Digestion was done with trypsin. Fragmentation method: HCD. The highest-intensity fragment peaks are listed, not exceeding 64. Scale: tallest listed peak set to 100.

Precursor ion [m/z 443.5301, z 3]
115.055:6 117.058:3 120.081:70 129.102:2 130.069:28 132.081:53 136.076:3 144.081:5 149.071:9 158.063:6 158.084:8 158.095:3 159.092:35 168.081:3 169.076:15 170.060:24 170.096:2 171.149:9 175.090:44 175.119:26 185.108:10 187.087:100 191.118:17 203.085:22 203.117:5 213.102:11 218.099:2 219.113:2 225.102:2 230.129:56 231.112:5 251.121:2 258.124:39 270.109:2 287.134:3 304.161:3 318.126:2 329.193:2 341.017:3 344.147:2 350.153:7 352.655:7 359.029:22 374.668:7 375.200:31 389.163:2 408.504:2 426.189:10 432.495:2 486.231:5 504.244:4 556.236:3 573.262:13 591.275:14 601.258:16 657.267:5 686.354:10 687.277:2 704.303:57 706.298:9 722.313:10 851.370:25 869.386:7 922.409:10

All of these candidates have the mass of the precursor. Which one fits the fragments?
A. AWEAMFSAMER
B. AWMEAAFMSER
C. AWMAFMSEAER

(C)
b and y ions matched to peaks: 3 for A, 4 for B and 9 for C.

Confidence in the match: confident, 98%
Identified fragments:
| m/z | ion |
|---|---|
| 120.081 | imm. F |
| 158.095 | y1-NH3 |
| 159.092 | imm. W |
| 175.090 | MA-CO internal |
| 175.119 | y1 |
| 191.118 | AF-CO internal |
| 203.085 | MA internal |
| 219.113 | AF internal |
| 230.129 | a2 |
| 258.124 | b2 |
| 287.134 | y2-NH3 |
| 304.161 | y2 |
| 318.126 | WM internal |
| 350.153 | MAF internal |
| 352.655 | y6-H2O++ |
| 375.200 | y3 |
| 389.163 | b3 |
| 426.189 | y7-H2O++ |
| 486.231 | y4-H2O |
| 504.244 | y4 |
| 573.262 | y5-H2O |
| 591.275 | y5 |
| 704.303 | y6-H2O |
| 722.313 | y6 |
| 851.370 | y7-H2O |
| 869.386 | y7 |
| 922.409 | y8-H2O |